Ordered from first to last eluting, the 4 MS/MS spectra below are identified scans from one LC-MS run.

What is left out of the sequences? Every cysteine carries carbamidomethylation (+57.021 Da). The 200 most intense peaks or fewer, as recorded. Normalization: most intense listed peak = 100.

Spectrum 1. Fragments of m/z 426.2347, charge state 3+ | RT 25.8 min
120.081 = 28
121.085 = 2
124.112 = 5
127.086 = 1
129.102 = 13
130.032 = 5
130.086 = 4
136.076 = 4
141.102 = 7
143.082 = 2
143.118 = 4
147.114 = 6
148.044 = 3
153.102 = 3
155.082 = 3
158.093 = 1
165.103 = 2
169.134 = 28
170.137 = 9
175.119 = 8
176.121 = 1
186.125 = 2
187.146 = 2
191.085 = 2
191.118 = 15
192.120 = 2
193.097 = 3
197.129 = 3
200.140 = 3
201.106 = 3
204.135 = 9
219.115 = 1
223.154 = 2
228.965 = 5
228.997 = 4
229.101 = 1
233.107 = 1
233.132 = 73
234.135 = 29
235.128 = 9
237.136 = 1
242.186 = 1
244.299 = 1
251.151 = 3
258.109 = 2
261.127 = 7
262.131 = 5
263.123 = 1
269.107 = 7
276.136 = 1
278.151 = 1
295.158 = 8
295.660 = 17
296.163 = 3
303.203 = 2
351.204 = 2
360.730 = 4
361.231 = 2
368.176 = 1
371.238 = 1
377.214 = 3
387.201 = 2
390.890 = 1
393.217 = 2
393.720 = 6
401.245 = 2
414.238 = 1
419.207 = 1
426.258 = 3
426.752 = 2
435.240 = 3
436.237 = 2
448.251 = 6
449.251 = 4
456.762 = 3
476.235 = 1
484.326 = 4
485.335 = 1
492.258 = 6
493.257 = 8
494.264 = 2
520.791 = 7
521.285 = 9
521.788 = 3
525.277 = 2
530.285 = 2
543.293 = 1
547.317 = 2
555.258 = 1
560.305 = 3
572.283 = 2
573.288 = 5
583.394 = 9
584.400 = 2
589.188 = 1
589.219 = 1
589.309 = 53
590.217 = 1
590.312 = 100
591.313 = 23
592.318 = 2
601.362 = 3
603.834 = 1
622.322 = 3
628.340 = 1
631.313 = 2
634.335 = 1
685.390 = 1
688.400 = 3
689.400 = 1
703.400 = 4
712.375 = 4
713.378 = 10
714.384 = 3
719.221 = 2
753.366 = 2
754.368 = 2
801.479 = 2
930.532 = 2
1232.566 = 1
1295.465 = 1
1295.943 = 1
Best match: AFQELKEQVGK, firm
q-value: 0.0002
Identified fragments:
- F immonium, 120.08
- F immonium M+1, 121.09
- y1-18, 129.10
- y1-17, 130.09
- y1, 147.11
- y2-18, 186.13
- a2, 191.12
- a2 M+1, 192.12
- b2-18, 201.11
- y2, 204.14
- b2, 219.12
- y3, 303.20
- y7^2, 401.25
- y4-17, 414.24
- y8-18^2, 456.76
- y9-18^2, 520.79
- y9-17^2, 521.29
- y9-17^2 M+1, 521.79
- y5, 560.31
- b5-17, 572.28
- b5, 589.31
- y6, 688.40
- y6 M+1, 689.40
- y7, 801.48
- y8, 930.53
Probably co-isolated: MHVIPVR/2 at m/z 426.25, with y1 175.12, b2 269.11, b3 368.18, y3 371.24, y4 484.33, y5 583.39

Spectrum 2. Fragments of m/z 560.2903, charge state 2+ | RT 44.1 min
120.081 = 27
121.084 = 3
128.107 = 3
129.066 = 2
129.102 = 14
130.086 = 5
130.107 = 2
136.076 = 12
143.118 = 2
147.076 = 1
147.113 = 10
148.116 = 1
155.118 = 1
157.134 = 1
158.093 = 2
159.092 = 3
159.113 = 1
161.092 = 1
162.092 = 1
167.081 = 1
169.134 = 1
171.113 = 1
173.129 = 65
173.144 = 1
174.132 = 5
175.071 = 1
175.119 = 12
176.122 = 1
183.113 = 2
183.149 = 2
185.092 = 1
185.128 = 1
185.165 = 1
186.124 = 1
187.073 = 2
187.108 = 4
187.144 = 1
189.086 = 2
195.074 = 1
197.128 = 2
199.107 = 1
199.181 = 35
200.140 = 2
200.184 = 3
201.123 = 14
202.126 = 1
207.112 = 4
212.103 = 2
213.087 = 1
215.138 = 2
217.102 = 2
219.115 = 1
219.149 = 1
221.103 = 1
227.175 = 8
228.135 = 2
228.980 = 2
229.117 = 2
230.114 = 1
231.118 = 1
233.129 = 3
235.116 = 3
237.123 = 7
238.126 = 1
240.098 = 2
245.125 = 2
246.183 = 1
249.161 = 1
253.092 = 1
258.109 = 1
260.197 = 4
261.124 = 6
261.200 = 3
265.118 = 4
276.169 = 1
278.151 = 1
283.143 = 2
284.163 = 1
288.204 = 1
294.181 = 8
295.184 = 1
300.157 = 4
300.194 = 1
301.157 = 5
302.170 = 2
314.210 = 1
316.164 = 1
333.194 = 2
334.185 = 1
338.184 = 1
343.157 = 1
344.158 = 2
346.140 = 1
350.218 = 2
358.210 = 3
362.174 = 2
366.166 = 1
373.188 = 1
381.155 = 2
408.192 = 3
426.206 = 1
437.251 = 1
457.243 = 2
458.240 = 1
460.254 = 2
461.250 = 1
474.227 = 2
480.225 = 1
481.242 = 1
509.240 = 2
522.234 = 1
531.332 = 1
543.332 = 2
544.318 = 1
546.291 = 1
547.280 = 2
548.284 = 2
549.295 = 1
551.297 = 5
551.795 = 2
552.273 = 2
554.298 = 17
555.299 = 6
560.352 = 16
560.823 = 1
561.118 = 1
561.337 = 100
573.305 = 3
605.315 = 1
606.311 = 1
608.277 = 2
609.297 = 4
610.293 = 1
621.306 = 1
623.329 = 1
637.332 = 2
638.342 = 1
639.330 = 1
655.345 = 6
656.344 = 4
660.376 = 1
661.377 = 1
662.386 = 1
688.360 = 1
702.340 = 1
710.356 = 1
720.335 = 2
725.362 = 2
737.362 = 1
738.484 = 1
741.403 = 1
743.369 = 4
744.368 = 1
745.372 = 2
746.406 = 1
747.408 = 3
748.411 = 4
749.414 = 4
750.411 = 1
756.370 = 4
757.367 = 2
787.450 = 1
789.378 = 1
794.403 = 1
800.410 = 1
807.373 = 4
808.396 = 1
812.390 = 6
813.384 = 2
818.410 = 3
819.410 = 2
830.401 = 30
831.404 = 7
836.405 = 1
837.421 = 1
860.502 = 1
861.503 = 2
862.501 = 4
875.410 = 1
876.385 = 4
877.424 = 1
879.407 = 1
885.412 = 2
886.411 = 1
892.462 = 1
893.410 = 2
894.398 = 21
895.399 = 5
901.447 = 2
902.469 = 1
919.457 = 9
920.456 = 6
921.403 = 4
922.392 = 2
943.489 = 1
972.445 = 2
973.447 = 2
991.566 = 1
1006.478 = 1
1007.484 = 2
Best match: SITYTPYFK, firm
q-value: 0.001
Identified fragments:
- F immonium, 120.08
- F immonium M+1, 121.08
- y1-18, 129.10
- y1-17, 130.09
- y1-18 M+1, 130.11
- Y immonium, 136.08
- y1, 147.11
- y1 M+1, 148.12
- a2, 173.13
- a2 M+1, 174.13
- b2-18, 183.11
- b2, 201.12
- b2 M+1, 202.13
- y2-18, 276.17
- b3-18, 284.16
- y2, 294.18
- y2 M+1, 295.18
- b3, 302.17
- internal YTP-18, 344.16
- internal YTP, 362.17
- internal TYT, 366.17
- internal PYF, 408.19
- y3, 457.24
- internal TPYF, 509.24
- y4, 554.30
- y4 M+1, 555.30
- y5-18, 637.33
- y5, 655.35
- y5 M+1, 656.34
- y6, 818.41
- y6 M+1, 819.41
- y7-18, 901.45
- y7, 919.46
- y7 M+1, 920.46

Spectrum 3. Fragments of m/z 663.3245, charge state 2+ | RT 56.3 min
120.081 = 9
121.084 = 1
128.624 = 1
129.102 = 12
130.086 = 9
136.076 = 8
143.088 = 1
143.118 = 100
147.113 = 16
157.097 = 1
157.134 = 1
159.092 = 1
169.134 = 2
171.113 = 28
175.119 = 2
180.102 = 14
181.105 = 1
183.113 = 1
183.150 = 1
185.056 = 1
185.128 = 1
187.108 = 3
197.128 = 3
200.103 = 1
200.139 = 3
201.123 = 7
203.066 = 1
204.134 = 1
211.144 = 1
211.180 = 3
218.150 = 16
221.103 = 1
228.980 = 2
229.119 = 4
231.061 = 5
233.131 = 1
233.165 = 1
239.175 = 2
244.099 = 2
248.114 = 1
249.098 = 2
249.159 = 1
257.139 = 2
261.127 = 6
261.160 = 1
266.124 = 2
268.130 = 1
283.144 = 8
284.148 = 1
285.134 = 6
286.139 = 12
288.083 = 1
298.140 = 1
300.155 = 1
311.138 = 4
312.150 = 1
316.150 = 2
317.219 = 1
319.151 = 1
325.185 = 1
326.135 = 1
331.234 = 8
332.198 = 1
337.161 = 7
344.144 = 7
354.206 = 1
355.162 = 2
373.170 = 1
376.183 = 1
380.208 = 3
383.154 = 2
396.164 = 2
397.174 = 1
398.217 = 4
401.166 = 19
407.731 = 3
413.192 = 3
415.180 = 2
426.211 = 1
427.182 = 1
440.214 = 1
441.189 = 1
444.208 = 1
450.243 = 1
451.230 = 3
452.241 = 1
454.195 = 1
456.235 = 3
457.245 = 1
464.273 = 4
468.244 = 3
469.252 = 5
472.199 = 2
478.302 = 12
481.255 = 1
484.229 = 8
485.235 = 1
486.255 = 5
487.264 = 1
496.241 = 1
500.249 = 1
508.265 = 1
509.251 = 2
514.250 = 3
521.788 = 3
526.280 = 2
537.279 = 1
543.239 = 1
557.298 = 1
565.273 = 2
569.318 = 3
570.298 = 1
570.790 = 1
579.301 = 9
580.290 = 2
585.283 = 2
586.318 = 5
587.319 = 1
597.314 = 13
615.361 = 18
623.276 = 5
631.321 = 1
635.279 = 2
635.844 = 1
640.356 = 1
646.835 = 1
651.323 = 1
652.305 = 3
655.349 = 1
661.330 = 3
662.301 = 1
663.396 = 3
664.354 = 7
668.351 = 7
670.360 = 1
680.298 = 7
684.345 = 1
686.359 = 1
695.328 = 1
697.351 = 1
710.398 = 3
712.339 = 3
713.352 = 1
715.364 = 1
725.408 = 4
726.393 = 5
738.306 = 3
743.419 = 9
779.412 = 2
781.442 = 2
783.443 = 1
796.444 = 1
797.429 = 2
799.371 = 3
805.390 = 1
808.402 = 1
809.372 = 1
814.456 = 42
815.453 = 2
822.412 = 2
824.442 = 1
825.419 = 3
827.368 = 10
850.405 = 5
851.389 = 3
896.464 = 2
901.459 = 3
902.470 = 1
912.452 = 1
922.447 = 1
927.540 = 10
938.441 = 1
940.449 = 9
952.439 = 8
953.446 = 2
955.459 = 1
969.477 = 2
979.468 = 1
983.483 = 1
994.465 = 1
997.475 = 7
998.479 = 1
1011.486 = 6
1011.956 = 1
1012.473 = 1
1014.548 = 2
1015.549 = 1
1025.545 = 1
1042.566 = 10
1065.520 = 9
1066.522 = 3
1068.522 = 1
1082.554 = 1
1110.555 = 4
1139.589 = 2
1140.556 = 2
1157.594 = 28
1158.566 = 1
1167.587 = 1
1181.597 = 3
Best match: LM[Oxidation]ITLDGDFER, good
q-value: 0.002
Identified fragments:
- F immonium, 120.08
- F immonium M+1, 121.08
- y1, 175.12
- b2-64, 197.13
- a2, 233.13
- b2, 261.13
- y3, 451.23
- b4-18, 457.25
- y5, 623.28
- precursor-64^2, 631.32
- y6, 738.31
- y7, 851.39
- y8, 952.44
- y8 M+1, 953.45
- y9, 1065.52
- y9 M+1, 1066.52
Probably co-isolated: FYISVEPLNDK/2 at m/z 662.84, with y1 147.11, b2 311.14, y3 376.18, y5 586.32, y6 715.36, y8 901.46, y9 1014.55

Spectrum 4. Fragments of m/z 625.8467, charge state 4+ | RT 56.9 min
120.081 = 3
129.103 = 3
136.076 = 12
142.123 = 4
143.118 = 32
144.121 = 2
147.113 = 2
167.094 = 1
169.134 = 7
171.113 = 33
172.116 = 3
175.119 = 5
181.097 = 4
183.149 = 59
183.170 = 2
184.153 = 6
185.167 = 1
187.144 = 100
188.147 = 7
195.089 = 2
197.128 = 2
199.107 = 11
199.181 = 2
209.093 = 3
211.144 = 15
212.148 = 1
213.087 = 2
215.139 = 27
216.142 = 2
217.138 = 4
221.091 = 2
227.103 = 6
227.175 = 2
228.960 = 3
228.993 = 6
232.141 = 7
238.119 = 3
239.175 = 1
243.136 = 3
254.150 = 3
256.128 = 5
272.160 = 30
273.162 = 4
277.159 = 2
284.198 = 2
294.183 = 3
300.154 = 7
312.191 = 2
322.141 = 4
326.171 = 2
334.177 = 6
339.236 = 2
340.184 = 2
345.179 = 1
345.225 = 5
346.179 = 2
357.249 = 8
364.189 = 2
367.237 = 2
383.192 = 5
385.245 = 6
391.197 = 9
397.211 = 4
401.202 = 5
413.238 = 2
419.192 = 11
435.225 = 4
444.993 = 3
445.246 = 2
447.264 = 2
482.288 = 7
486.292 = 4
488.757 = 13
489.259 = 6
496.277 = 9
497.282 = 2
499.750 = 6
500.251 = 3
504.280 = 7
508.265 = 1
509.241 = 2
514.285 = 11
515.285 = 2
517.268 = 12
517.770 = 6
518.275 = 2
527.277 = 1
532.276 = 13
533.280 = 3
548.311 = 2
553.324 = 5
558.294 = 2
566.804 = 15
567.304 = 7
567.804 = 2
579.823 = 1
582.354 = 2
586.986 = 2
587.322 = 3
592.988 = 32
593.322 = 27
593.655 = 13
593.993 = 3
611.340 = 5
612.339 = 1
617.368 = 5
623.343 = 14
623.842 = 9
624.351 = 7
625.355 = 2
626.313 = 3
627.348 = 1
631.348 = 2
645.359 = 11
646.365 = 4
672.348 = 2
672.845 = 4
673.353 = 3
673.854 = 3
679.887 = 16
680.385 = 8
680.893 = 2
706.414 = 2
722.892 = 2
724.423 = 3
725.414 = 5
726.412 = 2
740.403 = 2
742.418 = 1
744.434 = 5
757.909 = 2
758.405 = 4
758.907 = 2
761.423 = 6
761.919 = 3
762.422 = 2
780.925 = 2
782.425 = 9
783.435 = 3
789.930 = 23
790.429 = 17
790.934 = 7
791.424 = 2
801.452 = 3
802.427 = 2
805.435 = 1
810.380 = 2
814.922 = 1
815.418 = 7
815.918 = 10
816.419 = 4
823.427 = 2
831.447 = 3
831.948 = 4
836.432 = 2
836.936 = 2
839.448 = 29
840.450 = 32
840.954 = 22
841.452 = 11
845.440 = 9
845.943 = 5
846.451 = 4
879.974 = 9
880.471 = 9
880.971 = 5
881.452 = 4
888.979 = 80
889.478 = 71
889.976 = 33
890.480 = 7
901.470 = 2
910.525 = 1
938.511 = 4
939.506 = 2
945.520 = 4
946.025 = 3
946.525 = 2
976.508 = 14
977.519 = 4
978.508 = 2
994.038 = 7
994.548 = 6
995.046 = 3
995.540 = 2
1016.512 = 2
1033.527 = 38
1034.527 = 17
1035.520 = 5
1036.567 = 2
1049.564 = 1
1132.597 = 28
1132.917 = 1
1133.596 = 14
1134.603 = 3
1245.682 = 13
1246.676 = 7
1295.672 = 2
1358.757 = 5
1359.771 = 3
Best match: TIGLEPIPTGYLIVGHGGTAAHIGR, firm
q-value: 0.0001
Identified fragments:
- Y immonium, 136.08
- internal IG-28, 143.12
- internal IG-28 M+1, 144.12
- internal GH-28, 167.09
- internal IG, 171.11
- internal IG M+1, 172.12
- y1, 175.12
- internal PT-18, 181.10
- internal PI-28, 183.15
- internal PI-28 M+1, 184.15
- a2, 187.14
- a2 M+1, 188.15
- internal GH, 195.09
- b2-18, 197.13
- internal PT, 199.11
- internal LI-28, 199.18
- internal EP-18, 209.09
- internal PI, 211.14
- internal PI M+1, 212.15
- b2, 215.14
- b2 M+1, 216.14
- internal GY, 221.09
- internal EP, 227.10
- internal LI, 227.18
- y2, 232.14
- internal PTG-18, 238.12
- internal LE, 243.14
- b3-18, 254.15
- internal PTG, 256.13
- b3, 272.16
- b3 M+1, 273.16
- internal IGL, 284.20
- internal IPT-18, 294.18
- internal GLE, 300.15
- internal IPT, 312.19
- internal TGY, 322.14
- y10^3, 326.17
- internal GYL, 334.18
- internal LEP, 340.18
- y11^3, 345.18
- y3, 345.23
- a4, 357.25
- b4-18, 367.24
- b4, 385.25
- internal GLEP, 397.21
- internal IGLE, 413.24
- internal PTGY, 419.19
- internal TGYL, 435.23
- y4, 482.29
- a5, 486.29
- y10^2, 488.76
- y10^2 M+1, 489.26
- b5-18, 496.28
- b5-18 M+1, 497.28
- y11-18^2, 508.27
- b5, 514.29
- b5 M+1, 515.29
- y11^2, 517.27
- y11^2 M+1, 517.77
- y11^2 M+2, 518.28
- internal PTGYL, 532.28
- internal PTGYL M+1, 533.28
- y5, 553.32
- y12-17^2, 558.29
- y12^2, 566.80
- y12^2 M+1, 567.30
- y12^2 M+2, 567.80
- y18^3, 592.99
- y18^3 M+1, 593.32
- y18^3 M+2, 593.66
- y18^3 M+3, 593.99
- b6, 611.34
- b6 M+1, 612.34
- y13^2, 623.34
- y13^2 M+1, 623.84
- internal PTGYLI, 645.36
- internal PTGYLI M+1, 646.37
- y14^2, 679.89
- y14^2 M+1, 680.39
- y14^2 M+2, 680.89
- b7-18, 706.41
- b7, 724.42
- y15^2, 761.42
- y15^2 M+1, 761.92
- y15^2 M+2, 762.42
- y16-18^2, 780.93
- y8, 782.43
- y8 M+1, 783.44
- y16^2, 789.93
- y16^2 M+1, 790.43
- y16^2 M+2, 790.93
- y17-18^2, 831.45
- y17-17^2, 831.95
- y9, 839.45
- y17^2, 840.45
- y17^2 M+1, 840.95
- y17^2 M+2, 841.45
- y18-18^2, 879.97
- y18-18^2 M+1, 880.47
- y18-18^2 M+2, 880.97
- y18^2, 888.98
- y18^2 M+1, 889.48
- y18^2 M+2, 889.98
- y18^2 M+3, 890.48
- y19^2, 945.52
- y19^2 M+1, 946.03
- y19^2 M+2, 946.53
- y10, 976.51
- y10 M+1, 977.52
- y20^2, 994.04
- y20^2 M+1, 994.55
- y20^2 M+2, 995.05
- y20^2 M+3, 995.54
- y11-17, 1016.51
- y11, 1033.53
- y11 M+1, 1034.53
- y21-18^2, 1049.56
- y12, 1132.60
- y12 M+1, 1133.60
- y12 M+2, 1134.60
- y13, 1245.68
- y13 M+1, 1246.68
- y14, 1358.76
- y14 M+1, 1359.77

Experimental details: Experimental condition: organism: Metallosphaera javensis; material: whole cells; treatment: none (host monoculture). Cleaved with trypsin. Mass spectrometer Orbitrap Exploris 480, fragmentation HCD.